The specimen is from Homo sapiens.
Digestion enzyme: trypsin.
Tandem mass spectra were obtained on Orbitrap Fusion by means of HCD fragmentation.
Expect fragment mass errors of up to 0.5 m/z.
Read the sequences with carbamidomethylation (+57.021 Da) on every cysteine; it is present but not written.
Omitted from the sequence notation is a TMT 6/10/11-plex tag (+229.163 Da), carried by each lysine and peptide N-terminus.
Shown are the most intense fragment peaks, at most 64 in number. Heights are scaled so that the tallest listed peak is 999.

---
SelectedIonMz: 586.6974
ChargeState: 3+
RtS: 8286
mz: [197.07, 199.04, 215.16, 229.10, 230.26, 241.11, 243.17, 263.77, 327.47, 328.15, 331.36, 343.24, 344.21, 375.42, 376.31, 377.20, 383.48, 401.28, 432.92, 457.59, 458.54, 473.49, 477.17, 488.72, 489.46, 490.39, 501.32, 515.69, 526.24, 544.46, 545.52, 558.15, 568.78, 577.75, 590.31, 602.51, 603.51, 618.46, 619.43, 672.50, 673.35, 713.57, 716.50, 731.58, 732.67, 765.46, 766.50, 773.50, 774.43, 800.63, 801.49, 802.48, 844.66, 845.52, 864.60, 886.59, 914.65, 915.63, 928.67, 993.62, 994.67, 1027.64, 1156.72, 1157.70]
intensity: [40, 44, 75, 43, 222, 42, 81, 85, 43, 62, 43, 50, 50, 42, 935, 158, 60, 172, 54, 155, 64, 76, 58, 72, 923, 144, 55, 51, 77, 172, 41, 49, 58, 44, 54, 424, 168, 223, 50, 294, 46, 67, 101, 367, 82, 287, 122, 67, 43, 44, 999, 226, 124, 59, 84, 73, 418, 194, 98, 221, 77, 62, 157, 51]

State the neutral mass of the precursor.
1757.070 Da, where the mass equals 3 times (m/z − 1.00728).

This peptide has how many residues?
11 amino acid residues.

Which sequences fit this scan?
NLSQEIIELLK - high

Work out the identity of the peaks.
376.31,y1
489.46,y2
602.51,y3
731.58,y4
844.66,y5
544.46,b3
672.50,b4
801.49,b5
401.28,b5²⁺
914.65,b6
1027.64,b7
1156.72,b8
713.57,y4-H2O
377.20,y1 M+1
490.39,y2 M+1
545.52,b3 M+1
603.51,y3 M+1
673.35,b4 M+1
732.67,y4 M+1
802.48,b5 M+1
845.52,y5 M+1
915.63,b6 M+1
1157.70,b8 M+1

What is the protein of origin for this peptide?
Small subunit processome component 20 homolog (UTP20, O75691), residues 2691 to 2701.

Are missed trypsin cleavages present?
No missed cleavages.